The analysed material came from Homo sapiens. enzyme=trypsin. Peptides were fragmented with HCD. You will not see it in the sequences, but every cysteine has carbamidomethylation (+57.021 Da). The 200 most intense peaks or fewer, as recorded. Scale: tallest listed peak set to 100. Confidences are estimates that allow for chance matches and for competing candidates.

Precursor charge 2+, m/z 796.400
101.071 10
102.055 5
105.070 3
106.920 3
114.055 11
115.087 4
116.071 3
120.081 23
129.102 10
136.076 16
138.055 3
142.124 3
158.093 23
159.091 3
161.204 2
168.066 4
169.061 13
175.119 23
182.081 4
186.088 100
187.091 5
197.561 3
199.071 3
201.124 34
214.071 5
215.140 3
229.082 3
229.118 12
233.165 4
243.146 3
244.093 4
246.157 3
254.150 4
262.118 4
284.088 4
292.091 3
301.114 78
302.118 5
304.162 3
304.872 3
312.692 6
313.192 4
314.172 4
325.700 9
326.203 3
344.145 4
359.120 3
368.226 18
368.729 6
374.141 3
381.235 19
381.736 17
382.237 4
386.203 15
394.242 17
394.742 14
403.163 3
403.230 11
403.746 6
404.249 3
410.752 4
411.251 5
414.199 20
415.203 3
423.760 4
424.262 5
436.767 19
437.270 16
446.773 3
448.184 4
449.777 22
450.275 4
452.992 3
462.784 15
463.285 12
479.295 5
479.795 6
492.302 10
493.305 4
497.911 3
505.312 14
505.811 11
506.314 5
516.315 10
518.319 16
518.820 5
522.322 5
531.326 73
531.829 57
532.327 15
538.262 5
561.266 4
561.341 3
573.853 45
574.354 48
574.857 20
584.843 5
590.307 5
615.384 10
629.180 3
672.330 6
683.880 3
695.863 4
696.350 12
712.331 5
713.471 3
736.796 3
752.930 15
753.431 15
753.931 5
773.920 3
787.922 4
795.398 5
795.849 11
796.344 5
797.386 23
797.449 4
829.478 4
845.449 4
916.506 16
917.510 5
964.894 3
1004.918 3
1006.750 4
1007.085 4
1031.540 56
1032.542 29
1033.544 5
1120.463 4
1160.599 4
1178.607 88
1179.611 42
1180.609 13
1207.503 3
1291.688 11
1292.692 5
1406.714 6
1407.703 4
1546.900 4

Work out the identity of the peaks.
102.06  immonium E
120.08  immonium F
158.09  a2
169.06  b2-NH3
175.12  y1
186.09  b2
187.09  b2 M+1
201.12  DI-CO internal
229.12  DI internal
284.09  b3-NH3
301.11  b3
302.12  b3 M+1
304.16  y2
314.17  DVV internal
386.20  y3-NH3
403.23  y3
414.20  b4
415.20  b4 M+1
516.32  y4
561.27  b5
615.38  y5
829.48  y7
916.51  y8
917.51  y8 M+1
1031.54  y9
1032.54  y9 M+1
1033.54  y9 M+2
1160.60  y10-H2O
1178.61  y10
1179.61  y10 M+1
1180.61  y10 M+2
1291.69  y11
1292.69  y11 M+1
1406.71  y12

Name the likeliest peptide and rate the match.
#1 NADIFN(+0.98)SDVVIVER (0.99)

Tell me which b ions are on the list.
b2, b3, b4 and b5.

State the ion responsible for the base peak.
The ion observed at m/z 186.088 is b2. It represents the first 2 residues (NA), charge 1+.

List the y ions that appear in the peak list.
y1, y2, y3, y4, y5, y7, y8, y9, y10, y11 and y12.

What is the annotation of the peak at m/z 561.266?
The ion b5 gives the peak at m/z 561.266; it corresponds to the first 5 residues (NADIF), charge 1+.